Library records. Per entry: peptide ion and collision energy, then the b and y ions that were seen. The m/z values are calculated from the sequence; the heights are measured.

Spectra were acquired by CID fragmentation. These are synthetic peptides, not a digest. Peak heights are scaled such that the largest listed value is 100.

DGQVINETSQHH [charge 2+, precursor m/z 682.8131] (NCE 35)
293.136   3 [y2]
301.114   30 [b3]
369.662   2 [y6(2+)]
400.183   31 [b4]
421.194   2 [y3]
426.683   2 [y7(2+)]
483.225   2 [y8(2+)]
508.226   23 [y4]
513.267   14 [b5]
532.760   10 [y9(2+)]
596.789   3 [y10(2+)]
609.274   34 [y5]
625.300   51 [y11(2+)]
627.310   3 [b6]
738.317   19 [y6]
756.352   9 [b7]
852.359   100 [y7]
857.400   6 [b8]
944.432   2 [b9]
965.444   79 [y8]
1064.512   21 [y9]
1072.491   2 [b10]
1209.549   8 [b11]

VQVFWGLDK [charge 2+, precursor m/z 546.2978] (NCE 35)
228.134   32 [b2]
262.140   2 [y2]
327.203   13 [b3]
375.224   3 [y3]
383.200   1 [y6(2+)]
432.245   8 [y4]
432.734   3 [y7(2+)]
474.271   6 [b4]
496.764   11 [y8(2+)]
618.325   11 [y5]
660.350   3 [b5]
717.372   2 [b6]
765.393   41 [y6]
830.456   2 [b7]
864.461   100 [y7]
945.483   2 [b8]
992.520   2 [y8]

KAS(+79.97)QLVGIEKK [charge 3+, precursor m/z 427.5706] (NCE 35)
138.108   1 [y2(2+)]
147.113   3 [y1]
200.139   2 [b2]
259.171   2 [y4(2+)]
275.208   19 [y2]
287.682   26 [y5(2+)]
304.644   3 [b5(2+)]
337.216   20 [y6(2+)]
354.178   4 [b6(2+)]
382.689   2 [b7(2+)]
404.250   11 [y3]
439.231   1 [b8(2+)]
457.787   2 [y8(2+)]
495.196   11 [b4]
503.752   2 [b9(2+)]
517.334   8 [y4]
541.286   6 [y9(2+)]
567.800   1 [b10(2+)]
574.356   100 [y5]
576.805   11 [y10(2+)]
608.280   54 [b5]
673.424   10 [y6]
707.349   8 [b6]
764.370   6 [b7]
877.454   1 [b8]
1006.497   1 [b9]

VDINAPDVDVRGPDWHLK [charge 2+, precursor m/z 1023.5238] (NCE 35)
397.256   4 [y3]
513.267   6 [b5]
554.307   3 [y9(2+)]
583.335   37 [y4]
597.809   2 [b11(2+)]
610.320   2 [b6]
626.320   2 [b12(2+)]
661.354   6 [y11(2+)]
698.362   2 [y5]
718.868   3 [y12(2+)]
725.346   5 [b7]
732.360   2 [b14(2+)]
767.394   14 [y13(2+)]
795.415   7 [y6]
802.913   9 [y14(2+)]
824.415   4 [b8]
852.436   13 [y7]
859.934   9 [y15(2+)]
893.929   25 [b16(2+)]
916.476   100 [y16(2+)]
939.442   9 [b9]
950.471   29 [b17(2+)]
973.990   5 [y17(2+)]
1008.537   7 [y8]
1107.606   49 [y9]
1194.611   7 [b11]
1222.633   6 [y10]
1251.633   2 [b12]
1321.701   15 [y11]
1436.728   3 [y12]
1463.713   53 [b14]
1533.781   19 [y13]
1604.818   1 [y14]
1649.792   6 [b15]
1786.851   2 [b16]

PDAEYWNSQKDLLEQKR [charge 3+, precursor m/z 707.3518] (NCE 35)
213.087   4 [b2]
284.124   6 [b3]
337.203   1 [y5(2+)]
393.745   7 [y6(2+)]
413.167   8 [b4]
431.272   7 [y3]
451.259   2 [y7(2+)]
515.306   3 [y8(2+)]
560.315   13 [y4]
576.230   6 [b5]
579.336   1 [y9(2+)]
622.852   6 [y10(2+)]
667.786   10 [b11(2+)]
673.399   14 [y5]
679.873   11 [y11(2+)]
724.328   2 [b12(2+)]
762.309   5 [b6]
772.913   49 [y12(2+)]
780.870   2 [b13(2+)]
786.483   12 [y6]
845.391   10 [b14(2+)]
854.444   78 [y13(2+)]
876.352   3 [b7]
901.510   12 [y7]
918.966   33 [y14(2+)]
954.484   100 [y15(2+)]
973.468   5 [b16(2+)]
1011.998   55 [y16(2+)]
1029.605   4 [y8]
1091.443   1 [b9]
1244.696   1 [y10]
1334.565   2 [b11]

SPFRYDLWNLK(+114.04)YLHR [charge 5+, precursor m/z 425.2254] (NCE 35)
156.593   8 [y2(2+)]
175.119   12 [y1]
185.092   7 [b2]
196.780   1 [y4(3+)]
213.135   2 [y3(2+)]
244.634   3 [b4(2+)]
277.493   3 [y5(3+)]
294.666   20 [y4(2+)]
312.178   14 [y2]
315.187   20 [y6(3+)]
326.166   4 [b5(2+)]
332.160   2 [b3]
353.202   5 [y7(3+)]
383.680   10 [b6(2+)]
415.228   8 [y8(3+)]
415.735   100 [y5(2+)]
425.262   2 [y3]
440.222   17 [b7(2+)]
452.923   10 [y9(3+)]
472.277   69 [y6(2+)]
488.262   3 [b4]
491.265   6 [y10(3+)]
512.265   8 [b11(3+)]
529.299   58 [y7(2+)]
533.261   14 [b8(2+)]
545.619   5 [y11(3+)]
588.325   7 [y4]
590.283   49 [b9(2+)]
597.653   2 [y12(3+)]
604.314   2 [b13(3+)]
622.338   12 [y8(2+)]
646.825   2 [b10(2+)]
678.880   3 [y9(2+)]
766.352   2 [b6]
767.894   1 [b11(2+)]
879.436   5 [b7]

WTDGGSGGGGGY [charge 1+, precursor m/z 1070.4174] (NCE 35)
353.146   3 [y4]
403.161   5 [b3]
410.167   10 [y5]
460.183   3 [b4]
467.188   34 [y6]
517.204   7 [b5]
554.221   52 [y7]
604.236   16 [b6]
611.242   37 [y8]
661.258   16 [b7]
668.263   86 [y9]
718.279   25 [b8]
775.301   26 [b9]
783.290   100 [y10]
832.322   42 [b10]
884.338   29 [y11]
889.344   71 [b11]

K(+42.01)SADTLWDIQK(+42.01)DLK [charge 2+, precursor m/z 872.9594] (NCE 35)
258.145   2 [b2]
260.197   3 [y2]
329.182   5 [b3]
375.224   9 [y3]
444.209   13 [b4]
545.329   26 [y4]
658.341   18 [b6]
673.388   32 [y5]
685.851   1 [b11(2+)]
744.391   2 [y12(2+)]
786.472   23 [y6]
787.907   12 [y13(2+)]
799.907   2 [b13(2+)]
844.420   17 [b7]
901.499   65 [y7]
959.447   11 [b8]
1072.531   12 [b9]
1087.578   100 [y8]
1200.662   35 [y9]
1301.710   19 [y10]
1370.695   6 [b11]
1416.737   11 [y11]
1485.722   7 [b12]
1487.774   13 [y12]
1574.806   2 [y13]
1598.806   5 [b13]

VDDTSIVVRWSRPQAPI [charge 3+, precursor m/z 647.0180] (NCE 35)
215.103   5 [b2]
229.155   10 [y2]
330.130   3 [b3]
428.250   2 [y4]
431.177   4 [b4]
493.269   2 [b9(2+)]
518.209   3 [b5]
525.303   3 [y5]
555.812   5 [y9(2+)]
586.309   3 [b10(2+)]
605.346   11 [y10(2+)]
629.825   8 [b11(2+)]
631.293   6 [b6]
654.880   18 [y11(2+)]
681.404   3 [y6]
707.875   6 [b12(2+)]
711.422   24 [y12(2+)]
730.362   2 [b7]
754.938   34 [y13(2+)]
756.402   11 [b13(2+)]
768.436   4 [y7]
805.462   23 [y14(2+)]
820.431   8 [b14(2+)]
829.430   1 [b8]
855.950   66 [b15(2+)]
862.976   100 [y15(2+)]
904.476   3 [b16(2+)]
920.489   42 [y16(2+)]
954.516   4 [y8]

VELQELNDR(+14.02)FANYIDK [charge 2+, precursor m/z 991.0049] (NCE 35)
342.202   3 [b3]
375.224   11 [y3]
470.261   4 [b4]
520.780   1 [y8(2+)]
538.287   14 [y4]
556.291   2 [b9(2+)]
599.304   7 [b5]
629.825   2 [b10(2+)]
635.315   5 [y10(2+)]
652.330   14 [y5]
665.344   5 [b11(2+)]
691.857   7 [y11(2+)]
712.388   5 [b6]
722.365   8 [b12(2+)]
723.367   12 [y6]
756.378   8 [y12(2+)]
803.897   30 [b13(2+)]
820.407   6 [y13(2+)]
826.430   4 [b7]
860.439   5 [b14(2+)]
870.436   12 [y7]
876.949   100 [y14(2+)]
917.952   8 [b15(2+)]
941.457   24 [b8]
1040.552   53 [y8]
1111.574   13 [b9]
1155.579   8 [y9]
1258.643   11 [b10]
1269.622   14 [y10]
1329.680   34 [b11]
1382.706   16 [y11]
1443.723   24 [b12]
1511.749   9 [y12]
1606.786   24 [b13]
1639.807   2 [y13]
1719.870   28 [b14]
1834.897   17 [b15]

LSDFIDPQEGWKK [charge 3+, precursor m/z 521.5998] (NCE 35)
201.123   5 [b2]
316.150   2 [b3]
436.735   18 [y7(2+)]
463.219   2 [b4]
494.248   5 [y8(2+)]
550.790   7 [y9(2+)]
624.325   16 [y10(2+)]
681.838   100 [y11(2+)]
691.330   5 [b6]
708.843   3 [b12(2+)]
725.354   45 [y12(2+)]
872.462   2 [y7]